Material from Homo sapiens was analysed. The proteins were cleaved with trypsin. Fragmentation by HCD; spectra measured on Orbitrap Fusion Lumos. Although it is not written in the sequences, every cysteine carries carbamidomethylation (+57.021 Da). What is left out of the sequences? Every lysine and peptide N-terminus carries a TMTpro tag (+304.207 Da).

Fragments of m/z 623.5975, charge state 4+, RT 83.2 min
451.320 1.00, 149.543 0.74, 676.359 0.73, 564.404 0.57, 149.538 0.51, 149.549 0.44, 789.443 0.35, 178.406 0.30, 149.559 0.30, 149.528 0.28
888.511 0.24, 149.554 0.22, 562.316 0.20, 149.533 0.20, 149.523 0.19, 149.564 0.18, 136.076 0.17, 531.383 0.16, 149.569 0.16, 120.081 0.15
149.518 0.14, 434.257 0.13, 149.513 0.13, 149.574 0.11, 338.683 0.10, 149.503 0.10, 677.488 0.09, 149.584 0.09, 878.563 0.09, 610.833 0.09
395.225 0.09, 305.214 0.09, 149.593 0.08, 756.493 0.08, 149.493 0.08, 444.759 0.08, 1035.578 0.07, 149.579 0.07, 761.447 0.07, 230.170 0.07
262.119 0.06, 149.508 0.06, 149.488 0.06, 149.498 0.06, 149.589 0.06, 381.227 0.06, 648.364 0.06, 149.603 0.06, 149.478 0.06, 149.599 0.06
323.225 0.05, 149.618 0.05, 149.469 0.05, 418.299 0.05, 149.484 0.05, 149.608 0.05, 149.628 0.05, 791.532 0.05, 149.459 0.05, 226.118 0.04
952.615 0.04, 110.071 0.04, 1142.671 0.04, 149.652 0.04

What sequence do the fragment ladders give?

Charge 4+ and m/z 623.5975 put the neutral mass of the precursor at 2490.361 Da.

y series, read from the C-terminus, beginning at water plus a proton (19.018):
y1 451.320: +432.302 = K(+304.21)
y2 564.404: +113.084 = L/I
y3 677.488: +113.084 = L/I
y4 791.532: +114.044 = N
y5 878.563: +87.031 = S
y7 1142.671: +264.108 = a gap (could be T + Y, in either order)
Spacing between the final y ion and MH+: 1348.70 = an open gap

b ions: N-terminus first, starting mass one proton (1.007):
b1 434.257: +433.250 = E with the terminal +304.21
b2 562.316: +128.059 = Q
b3 676.359: +114.043 = N
b4 789.443: +113.084 = L/I
b5 888.511: +99.068 = V
b6 1035.578: +147.067 = F

Across the two ladders, b 1035.578 to the complement of y 1142.671: 314.13 = a gap (could be Q + W, in either order)

These steps get as far as EQNLVF<314.13><264.108>SNLLK, leaving the gaps open. Any L could be I.

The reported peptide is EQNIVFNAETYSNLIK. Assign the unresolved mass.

NAE weighs 314.123, for the gap of 314.13.
TY weighs 264.111, for the gap of 264.108.
Peptide mass: 2490.362 Da (calculated).

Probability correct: 0.99
Peak labels: imm(F) (120.081), imm(Y) (136.076), intact tag (305.214), b1 (434.257), y1 (451.320), b2 (562.316), y2 (564.404), a3 (648.364), b3 (676.359), y3 (677.488), a4 (761.447), b4 (789.443), y4 (791.532), y5 (878.563), b5 (888.511), b6 (1035.578), y7 (1142.671)